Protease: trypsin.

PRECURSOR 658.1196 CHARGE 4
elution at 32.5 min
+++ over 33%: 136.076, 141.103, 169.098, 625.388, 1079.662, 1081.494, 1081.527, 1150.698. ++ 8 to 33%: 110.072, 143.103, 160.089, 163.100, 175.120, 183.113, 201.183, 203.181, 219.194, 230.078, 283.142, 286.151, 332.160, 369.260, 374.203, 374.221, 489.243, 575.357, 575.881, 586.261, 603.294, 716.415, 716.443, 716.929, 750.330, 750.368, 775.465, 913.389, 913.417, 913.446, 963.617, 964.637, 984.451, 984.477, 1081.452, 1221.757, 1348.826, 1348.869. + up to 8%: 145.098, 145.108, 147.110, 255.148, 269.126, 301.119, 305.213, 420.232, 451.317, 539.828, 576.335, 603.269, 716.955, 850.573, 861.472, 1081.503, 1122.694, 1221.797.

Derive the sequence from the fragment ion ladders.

The 4+ precursor ion, m/z 658.1196, has neutral mass 2628.449 Da.

y ladder (C-terminus first), start = water + proton (19.018):
y1 175.120: +156.102 = R
y3 374.221: +199.101 = a gap that could be A + Q
y4 489.243: +115.022 = D
y5 603.294: +114.051 = N
y6 750.368: +147.074 = F
y7 913.417: +163.049 = Y
y8 984.451: +71.034 = A
y9 1081.503: +97.052 = P
From the last y ion up to MH+: 1547.95 = a stretch of undetermined residues

From a start of one proton (1.007), the b ions read from the N-terminal end:
b 964.637: +963.630 = a stretch of undetermined residues
b 1079.662: +115.025 = D
b 1150.698: +71.036 = A
b 1348.826: +198.128 = a mass that would fit V + V

b 1348.826 plus y 1081.503 differs from the neutral mass plus two protons by 200.13 = a gap that could be L/I + S, or T + V

Sequence with mass gaps: [gap 963.630]DA[gap 198.128][gap 200.13]PAYFND[gap 199.101]R.

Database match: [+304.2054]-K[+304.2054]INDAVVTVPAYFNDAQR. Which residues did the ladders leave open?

The gap of 963.630 is [+304.2054]-K[+304.2054]IN, calculated 963.633.
The gap of 198.128 is VV, calculated 198.137.
The gap of 200.13 is TV, calculated 200.116.
The gap of 199.101 is AQ, calculated 199.096.
Peptide mass: 2628.449 Da (calculated).

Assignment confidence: very strong
Fragment annotation:
b4 1079.662
b5 1150.698
immonium Y 136.076
b6^2+ 625.388
internal-PA-CO 141.103
internal-PA 169.098
y7 913.417
b8-H2O^2+ 716.443
y3 374.221
y6 750.368
y1 175.120
y5 603.294
b1^2+ 369.260
y8 984.451
internal-PAY 332.160
b7 1348.826
b8-NH3^2+ 716.929
y2-NH3 286.151
y4 489.243
b3 964.637
y5-NH3 586.261
internal-ND 230.078
intact tag 305.213
y9 1081.503